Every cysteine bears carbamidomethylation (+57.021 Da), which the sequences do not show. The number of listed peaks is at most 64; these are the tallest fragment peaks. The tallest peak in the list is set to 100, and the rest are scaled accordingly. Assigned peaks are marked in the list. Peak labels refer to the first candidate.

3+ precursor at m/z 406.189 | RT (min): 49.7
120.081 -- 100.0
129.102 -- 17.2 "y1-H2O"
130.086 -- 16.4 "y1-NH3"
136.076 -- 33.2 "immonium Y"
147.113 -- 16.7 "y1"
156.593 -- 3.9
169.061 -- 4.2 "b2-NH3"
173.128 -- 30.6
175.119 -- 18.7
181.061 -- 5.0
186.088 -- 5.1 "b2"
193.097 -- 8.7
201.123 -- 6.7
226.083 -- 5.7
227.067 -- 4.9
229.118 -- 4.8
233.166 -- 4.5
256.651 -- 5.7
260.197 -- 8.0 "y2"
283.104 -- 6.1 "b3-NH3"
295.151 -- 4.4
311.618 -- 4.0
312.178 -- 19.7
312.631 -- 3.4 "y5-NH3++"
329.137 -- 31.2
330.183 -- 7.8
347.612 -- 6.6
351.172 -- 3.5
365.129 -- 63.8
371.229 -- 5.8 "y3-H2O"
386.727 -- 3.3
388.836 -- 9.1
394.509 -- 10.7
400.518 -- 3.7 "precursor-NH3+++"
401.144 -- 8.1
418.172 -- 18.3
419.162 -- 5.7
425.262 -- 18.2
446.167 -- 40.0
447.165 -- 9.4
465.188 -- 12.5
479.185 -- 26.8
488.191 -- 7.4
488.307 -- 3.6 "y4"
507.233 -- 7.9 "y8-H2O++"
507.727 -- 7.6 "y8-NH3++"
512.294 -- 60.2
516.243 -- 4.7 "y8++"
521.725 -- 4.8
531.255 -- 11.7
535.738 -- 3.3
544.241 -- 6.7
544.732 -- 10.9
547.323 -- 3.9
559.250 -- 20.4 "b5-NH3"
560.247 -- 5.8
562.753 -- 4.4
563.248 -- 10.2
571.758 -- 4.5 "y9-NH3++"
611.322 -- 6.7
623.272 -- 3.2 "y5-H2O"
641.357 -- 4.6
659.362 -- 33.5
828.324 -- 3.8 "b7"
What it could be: {"GQNIYDVELK with a calcium ion in place of two protons (+37.947 Da) (unlocalised)": "90%"}

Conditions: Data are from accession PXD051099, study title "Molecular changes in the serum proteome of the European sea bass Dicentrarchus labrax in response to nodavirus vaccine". The analysed material came from Dicentrarchus labrax. Sample conditions: material: blood serum. The digest was prepared with trypsin. The data come from Orbitrap Exploris 480.